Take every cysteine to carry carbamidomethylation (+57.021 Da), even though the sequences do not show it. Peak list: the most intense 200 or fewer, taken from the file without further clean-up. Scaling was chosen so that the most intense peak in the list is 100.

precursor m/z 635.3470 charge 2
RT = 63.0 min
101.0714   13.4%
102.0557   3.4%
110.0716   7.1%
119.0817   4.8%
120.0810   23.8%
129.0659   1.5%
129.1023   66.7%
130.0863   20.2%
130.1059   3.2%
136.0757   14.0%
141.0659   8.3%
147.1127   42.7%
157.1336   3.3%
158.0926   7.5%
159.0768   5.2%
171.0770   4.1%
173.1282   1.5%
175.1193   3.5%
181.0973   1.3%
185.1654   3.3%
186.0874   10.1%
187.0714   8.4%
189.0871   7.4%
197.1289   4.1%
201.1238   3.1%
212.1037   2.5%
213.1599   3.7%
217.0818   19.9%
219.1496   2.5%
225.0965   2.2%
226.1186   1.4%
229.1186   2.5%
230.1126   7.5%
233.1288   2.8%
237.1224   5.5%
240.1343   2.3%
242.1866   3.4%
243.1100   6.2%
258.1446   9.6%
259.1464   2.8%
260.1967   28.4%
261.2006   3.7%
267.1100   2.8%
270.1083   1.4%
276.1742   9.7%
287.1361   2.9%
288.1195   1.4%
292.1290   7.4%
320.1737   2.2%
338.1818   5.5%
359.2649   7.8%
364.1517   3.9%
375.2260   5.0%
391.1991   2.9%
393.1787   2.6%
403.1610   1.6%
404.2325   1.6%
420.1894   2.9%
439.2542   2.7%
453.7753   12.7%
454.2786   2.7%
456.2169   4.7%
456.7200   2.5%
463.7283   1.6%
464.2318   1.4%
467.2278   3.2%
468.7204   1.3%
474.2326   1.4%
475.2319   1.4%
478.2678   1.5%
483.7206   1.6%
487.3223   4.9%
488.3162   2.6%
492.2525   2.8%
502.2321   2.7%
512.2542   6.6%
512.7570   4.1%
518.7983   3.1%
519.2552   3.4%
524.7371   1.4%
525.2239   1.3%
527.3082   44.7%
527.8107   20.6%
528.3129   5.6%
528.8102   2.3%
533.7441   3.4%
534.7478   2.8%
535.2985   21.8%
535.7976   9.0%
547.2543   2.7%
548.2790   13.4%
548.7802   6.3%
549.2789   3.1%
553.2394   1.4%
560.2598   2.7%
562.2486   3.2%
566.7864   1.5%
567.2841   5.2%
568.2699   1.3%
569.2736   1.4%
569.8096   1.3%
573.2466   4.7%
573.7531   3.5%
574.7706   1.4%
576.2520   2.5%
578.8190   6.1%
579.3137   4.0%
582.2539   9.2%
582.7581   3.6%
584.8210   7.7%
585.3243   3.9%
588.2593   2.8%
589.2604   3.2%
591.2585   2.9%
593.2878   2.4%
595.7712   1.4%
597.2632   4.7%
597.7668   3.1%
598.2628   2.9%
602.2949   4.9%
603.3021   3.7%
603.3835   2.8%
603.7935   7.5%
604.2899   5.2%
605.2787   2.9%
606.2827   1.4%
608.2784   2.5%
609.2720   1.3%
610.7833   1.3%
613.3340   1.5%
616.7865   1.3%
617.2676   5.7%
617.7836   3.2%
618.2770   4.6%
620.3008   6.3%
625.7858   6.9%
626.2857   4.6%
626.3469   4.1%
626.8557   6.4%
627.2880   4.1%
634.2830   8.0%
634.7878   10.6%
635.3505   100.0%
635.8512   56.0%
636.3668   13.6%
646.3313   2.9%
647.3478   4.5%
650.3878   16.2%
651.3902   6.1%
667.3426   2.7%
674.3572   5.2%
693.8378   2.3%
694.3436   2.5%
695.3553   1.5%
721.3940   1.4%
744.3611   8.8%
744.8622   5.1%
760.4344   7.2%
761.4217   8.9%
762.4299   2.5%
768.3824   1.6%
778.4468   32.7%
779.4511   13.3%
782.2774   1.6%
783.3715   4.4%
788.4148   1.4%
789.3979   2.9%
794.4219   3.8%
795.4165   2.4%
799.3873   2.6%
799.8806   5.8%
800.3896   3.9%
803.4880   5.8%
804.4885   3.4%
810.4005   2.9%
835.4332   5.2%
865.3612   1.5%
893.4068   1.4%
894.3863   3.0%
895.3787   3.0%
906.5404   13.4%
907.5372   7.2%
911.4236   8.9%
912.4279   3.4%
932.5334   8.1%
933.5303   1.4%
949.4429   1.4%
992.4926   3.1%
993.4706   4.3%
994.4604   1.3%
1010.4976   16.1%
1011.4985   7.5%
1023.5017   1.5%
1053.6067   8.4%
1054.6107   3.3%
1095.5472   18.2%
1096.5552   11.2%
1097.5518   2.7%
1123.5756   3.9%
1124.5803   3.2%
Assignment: TDFKQYQVLK
Confidence: high
Modified residues: none; Calculated monoisotopic mass: 1268.6765 Da; Mass error: +2.3 ppm; Protein match: Pre-mRNA-processing-splicing factor 8 (PRPF8, Q6P2Q9); Residues: 1440-1449; Protein's organism: Homo sapiens; Precursor neutral mass: 1268.679 Da; Residues the ladder does not order: none
Peak assignments:
- y1-H2O+, 129.1023
- y8++, 527.3082
- y1+, 147.1127
- y6+, 778.4468
- y2+, 260.1967
- imm. F, 120.0810
- y8++ 13C, 527.8107
- y1-NH3+, 130.0863
- b2+, 217.0818
- y5+, 650.3878
- b8+, 1010.4976
- imm. Y, 136.0757
- KQYQ internal, 548.2790
- y7+, 906.5404
- imm. Q, 101.0714
- y6+ 13C, 779.4511
- y7++, 453.7753
- b7+, 911.4236
- y6-NH3+, 761.4217
- y8+, 1053.6067
- y3+, 359.2649
- y9++, 584.8210
- b8+ 13C, 1011.4985
- a2+, 189.0871
- QY internal, 292.1290
- y7+ 13C, 907.5372
- b5+, 620.3008
- y5+ 13C, 651.3902
- y8++ 13C2, 528.3129
- y4+, 487.3223
- b5-H2O+, 602.2949
- b7++, 456.2169
- b6+, 783.3715
- b8-NH3+, 993.4706
- precursor-H2O++, 626.3469
- b3+, 364.1517
- y9++ 13C, 585.3243
- b9+, 1123.5756
- y2+ 13C, 261.2006
- b5-H2O+ 13C, 603.3021
- VL internal, 213.1599
- b7+ 13C, 912.4279
- DFKQ internal, 519.2552
- y2-H2O+, 242.1866
- y8+ 13C, 1054.6107
- VL-CO internal, 185.1654
- y1-H2O+ 13C, 130.1059
- b9+ 13C, 1124.5803
- KQYQ internal 13C, 549.2789
- y8-NH3++, 518.7983
- b8-H2O+, 992.4926
- QYQ internal, 420.1894
- DFK internal, 391.1991
- y7++ 13C, 454.2786
- y6-NH3+ 13C, 762.4299
- b7++ 13C, 456.7200
- y8++ 13C3, 528.8102
- b4-H2O+, 474.2326
- b7-H2O+, 893.4068

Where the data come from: The sample was sourced from Homo sapiens. The sample: strain: HEK293T; material: cells. Proteins were subjected to digestion with trypsin. Which fragmentation method? HCD.